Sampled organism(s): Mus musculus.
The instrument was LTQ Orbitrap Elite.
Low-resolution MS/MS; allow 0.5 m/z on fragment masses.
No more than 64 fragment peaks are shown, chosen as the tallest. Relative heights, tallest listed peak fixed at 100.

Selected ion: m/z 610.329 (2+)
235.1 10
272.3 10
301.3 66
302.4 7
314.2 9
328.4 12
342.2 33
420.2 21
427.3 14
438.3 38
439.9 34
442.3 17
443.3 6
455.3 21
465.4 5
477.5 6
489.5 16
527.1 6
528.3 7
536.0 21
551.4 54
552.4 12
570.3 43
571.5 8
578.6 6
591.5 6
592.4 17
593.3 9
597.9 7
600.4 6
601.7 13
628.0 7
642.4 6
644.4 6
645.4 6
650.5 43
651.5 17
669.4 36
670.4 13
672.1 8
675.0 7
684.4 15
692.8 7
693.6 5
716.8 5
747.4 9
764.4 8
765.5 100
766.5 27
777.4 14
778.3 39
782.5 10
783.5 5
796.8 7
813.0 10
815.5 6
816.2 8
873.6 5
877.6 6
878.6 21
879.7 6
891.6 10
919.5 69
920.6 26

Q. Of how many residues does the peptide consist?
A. Its length is 11 residues.

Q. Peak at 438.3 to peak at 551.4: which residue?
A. Gap of 113.1 observed, consistent with residue mass 113.1 for leucine or isoleucine (L/I).

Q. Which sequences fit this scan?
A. (-nh3)-QMVIDVLHPGK
Match confidence: confident, 99%

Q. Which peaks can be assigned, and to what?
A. 301.3 is y3 +PGK; 438.3 is y4 +H; 551.4 is y5 +L; 650.5 is y6 +V; 765.5 is y7 +D; 878.6 is y8 +I; 439.9 is y8^2+; 489.5 is y9^2+ +V; 342.2 is b3 +(-nh3)-QMV; 455.3 is b4 +I; 570.3 is b5 +D; 669.4 is b6 +V; 782.5 is b7 +L; 919.5 is b8 +H; 420.2 is y4-18; 764.4 is b7-18; 314.2 is a3; 427.3 is a4; 891.6 is a8; 552.4 is y5 isotope; 571.5 is b5 isotope; 651.5 is y6 isotope; 670.4 is b6 isotope; 766.5 is y7 isotope; 783.5 is b7 isotope; 879.7 is y8 isotope; 920.6 is b8 isotope

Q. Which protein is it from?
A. Small ribosomal subunit protein eS24 (Rps24, P62849), residues 22 to 32.

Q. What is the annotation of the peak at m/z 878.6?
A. The m/z 878.6 peak is y8, meaning the last 8 residues (IDVLHPGK), charge 1+.